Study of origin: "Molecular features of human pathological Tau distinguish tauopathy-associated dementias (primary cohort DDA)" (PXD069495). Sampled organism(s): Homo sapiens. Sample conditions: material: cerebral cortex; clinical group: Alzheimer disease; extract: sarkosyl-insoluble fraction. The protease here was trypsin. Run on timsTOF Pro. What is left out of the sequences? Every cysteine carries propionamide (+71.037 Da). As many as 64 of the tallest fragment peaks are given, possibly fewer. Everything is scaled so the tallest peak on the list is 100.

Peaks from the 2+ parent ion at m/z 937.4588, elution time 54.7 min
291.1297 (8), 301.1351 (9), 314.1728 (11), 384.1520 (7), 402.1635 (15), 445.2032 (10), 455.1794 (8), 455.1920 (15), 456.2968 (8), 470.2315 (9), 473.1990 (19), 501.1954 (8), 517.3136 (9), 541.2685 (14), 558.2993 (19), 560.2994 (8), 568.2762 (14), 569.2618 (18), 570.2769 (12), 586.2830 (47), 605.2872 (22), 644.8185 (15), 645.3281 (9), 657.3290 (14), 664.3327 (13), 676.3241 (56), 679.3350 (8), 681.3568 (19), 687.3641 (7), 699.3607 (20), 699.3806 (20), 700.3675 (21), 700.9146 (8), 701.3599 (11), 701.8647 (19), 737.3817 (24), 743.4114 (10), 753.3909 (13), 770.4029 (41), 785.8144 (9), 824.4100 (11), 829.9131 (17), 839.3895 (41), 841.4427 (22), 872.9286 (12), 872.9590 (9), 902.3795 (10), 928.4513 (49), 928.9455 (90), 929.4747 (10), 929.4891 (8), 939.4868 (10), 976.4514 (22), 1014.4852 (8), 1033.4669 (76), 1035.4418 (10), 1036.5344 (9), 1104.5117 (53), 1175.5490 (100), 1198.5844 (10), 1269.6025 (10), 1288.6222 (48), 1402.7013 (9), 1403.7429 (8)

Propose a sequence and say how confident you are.
ESGQALLAAGHYASDEVR
Conf.: 99%

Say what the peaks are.
  384.1520 b(4)-H2O
  402.1635 b(4)
  445.2032 a(5)
  455.1920 b(5)-H2O
  473.1990 b(5)
  568.2762 b(6)-H2O
  569.2618 b(6)-NH3
  586.2830 b(6)
  605.2872 y(5)
  644.8185 y(12)^2
  676.3241 y(6)
  681.3568 b(7)-H2O
  699.3607 b(7)
  701.3599 y(13)^2
  701.8647 y(13)^2+i
  770.4029 b(8)
  824.4100 b(9)-NH3
  839.3895 y(7)
  841.4427 b(9)
  872.9286 y(17)^2
  928.4513 precursor-H2O^2
  928.9455 precursor-NH3^2
  976.4514 y(8)
  1033.4669 y(9)
  1104.5117 y(10)
  1175.5490 y(11)
  1198.5844 b(12)
  1269.6025 b(13)
  1288.6222 y(12)

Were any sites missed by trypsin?
None present.

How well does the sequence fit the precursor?
Taking 937.4556 as the calculated m/z, the error equals +3.4 ppm.

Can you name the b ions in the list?
b4, b5, b6, b7, b8, b9, b12 and b13.